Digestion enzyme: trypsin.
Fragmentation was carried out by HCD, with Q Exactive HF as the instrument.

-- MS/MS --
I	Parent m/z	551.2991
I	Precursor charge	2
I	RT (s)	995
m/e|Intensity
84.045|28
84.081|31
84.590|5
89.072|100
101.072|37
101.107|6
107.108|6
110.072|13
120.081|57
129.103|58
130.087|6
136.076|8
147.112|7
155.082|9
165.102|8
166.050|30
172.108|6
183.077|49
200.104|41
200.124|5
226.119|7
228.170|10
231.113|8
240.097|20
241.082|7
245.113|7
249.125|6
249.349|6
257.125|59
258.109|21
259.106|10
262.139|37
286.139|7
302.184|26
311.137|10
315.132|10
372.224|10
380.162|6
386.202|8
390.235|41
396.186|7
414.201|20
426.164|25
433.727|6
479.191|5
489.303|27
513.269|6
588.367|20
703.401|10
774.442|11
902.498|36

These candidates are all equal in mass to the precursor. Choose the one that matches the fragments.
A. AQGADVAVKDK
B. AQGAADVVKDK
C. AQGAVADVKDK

Answer: B
In terms of matched b and y ions, the counts are 8 for A, 10 for B and 8 for C.

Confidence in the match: secure, 99%
Ion assignments:
Imm-Q-NH3: 84.045
Imm-K-NH3: 84.081
Imm-Q: 101.072
Imm-K: 101.107
y1-H2O: 129.103
y1-NH3: 130.087
y1: 147.112
a2: 172.108
b2-NH3: 183.077
b2: 200.104
b3-NH3: 240.097
y2-NH3: 245.113
b3: 257.125
AAD internal: 258.109
y2: 262.139
ADV internal: 286.139
b4-NH3: 311.137
GAAD internal: 315.132
y3-H2O: 372.224
y3: 390.235
y4: 489.303
y5: 588.367
y6: 703.401
y7: 774.442
y9: 902.498